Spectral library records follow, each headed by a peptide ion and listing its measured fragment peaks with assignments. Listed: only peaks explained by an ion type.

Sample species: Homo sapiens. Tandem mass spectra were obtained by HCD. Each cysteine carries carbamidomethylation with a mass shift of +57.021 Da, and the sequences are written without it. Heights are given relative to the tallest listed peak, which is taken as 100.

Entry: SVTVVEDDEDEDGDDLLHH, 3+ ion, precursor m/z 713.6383
156.077	29	y1
159.113	100	a2
171.150	8	internal VV-CO
173.129	57	internal VT-CO
183.113	8	internal VT-H2O
187.108	38	b2
199.145	8	internal VV
201.124	62	internal VT
217.083	7	internal ED-CO
227.067	12	internal ED-H2O
229.118	16	internal VE
231.062	9	internal DD
245.077	23	internal ED
251.151	7	internal LH
270.145	47	b3-H2O
275.125	40	y2-H2O
288.155	23	b3
293.136	19	y2
300.192	8	internal VTV
342.094	18	internal EDD-H2O
344.146	7	internal VED
360.104	18	internal EDD
369.215	22	b4-H2O
406.219	14	y3
459.171	9	internal VEDD
475.134	7	internal DDED
519.309	12	y4
634.342	11	y5
749.357	7	y6
806.382	37	y7
921.401	29	y8
1032.440	13	y9-H2O
1050.452	16	y9
1165.469	28	y10
1294.526	10	y11
1409.546	8	y12
1524.580	14	y13
Match confidence: 99%